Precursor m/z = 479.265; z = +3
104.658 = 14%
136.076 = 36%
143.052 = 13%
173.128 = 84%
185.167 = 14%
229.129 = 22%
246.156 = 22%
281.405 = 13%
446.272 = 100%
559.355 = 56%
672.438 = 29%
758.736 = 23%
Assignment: TVDADYVLITVGR(me)
Est. probability: 0.40
Could also be: n/a
Measured neutral mass: 1434.773 Da
Annotated peaks:
y2	246.156
y4	446.272
y5	559.355
y6	672.438
y2-NH3	229.129
a2	173.128
immonium Y	136.076

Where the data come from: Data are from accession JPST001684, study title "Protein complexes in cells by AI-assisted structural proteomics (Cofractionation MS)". Sample species: Bacillus subtilis subsp. subtilis str. 168. Sample details: strain: 168. Proteolysis: trypsin. Recorded on Q Exactive.